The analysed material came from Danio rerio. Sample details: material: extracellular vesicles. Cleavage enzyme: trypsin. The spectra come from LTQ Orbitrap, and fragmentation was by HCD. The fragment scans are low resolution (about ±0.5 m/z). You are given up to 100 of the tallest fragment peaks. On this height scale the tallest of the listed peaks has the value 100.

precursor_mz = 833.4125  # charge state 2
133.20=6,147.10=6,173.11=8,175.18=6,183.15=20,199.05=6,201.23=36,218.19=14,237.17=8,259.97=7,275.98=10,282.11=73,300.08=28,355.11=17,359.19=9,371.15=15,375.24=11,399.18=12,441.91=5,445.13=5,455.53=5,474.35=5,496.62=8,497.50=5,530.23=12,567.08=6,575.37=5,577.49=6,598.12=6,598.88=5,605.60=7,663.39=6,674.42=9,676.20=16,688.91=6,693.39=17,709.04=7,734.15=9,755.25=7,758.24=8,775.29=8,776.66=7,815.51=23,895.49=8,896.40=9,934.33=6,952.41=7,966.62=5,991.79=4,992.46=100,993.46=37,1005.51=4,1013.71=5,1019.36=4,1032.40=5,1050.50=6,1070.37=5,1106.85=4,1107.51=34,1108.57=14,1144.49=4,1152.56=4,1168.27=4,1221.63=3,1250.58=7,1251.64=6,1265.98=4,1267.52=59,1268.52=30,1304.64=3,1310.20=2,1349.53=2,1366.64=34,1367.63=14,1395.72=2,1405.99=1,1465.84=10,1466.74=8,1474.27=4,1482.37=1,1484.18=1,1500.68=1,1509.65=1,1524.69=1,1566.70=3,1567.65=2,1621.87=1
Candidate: VTVVC(+57.02)DPSDYNVVAK 99%
Modified residues: carbamidomethylation on C5; Chemical formula: C72H116N18O25S; Theoretical neutral mass: 1664.8080 Da; Precursor error: +1.5 ppm; Intensity explained: 62%; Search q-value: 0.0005; Protein match: Bifunctional purine biosynthesis protein ATIC (atic, B3DKL0); Residues: 141-155; Taxon: Danio rerio; Neutral mass: 1664.810 Da
Explained peaks: 147.10 (y1); 173.11 (a2); 183.15 (b2-H2O); 201.23 (b2); 218.19 (y2); 282.11 (b3-H2O); 300.08 (b3); 371.15 (a4); 399.18 (b4); 530.23 (y5); 674.42 (b6); 693.39 (y6); 895.49 (y8); 992.46 (y9); 993.46 (y9+i); 1107.51 (y10); 1108.57 (y10+i); 1267.52 (y11); 1268.52 (y11+i); 1366.64 (y12); 1367.63 (y12+i); 1465.84 (y13); 1466.74 (y13+i); 1566.70 (y14); 1567.65 (y14+i)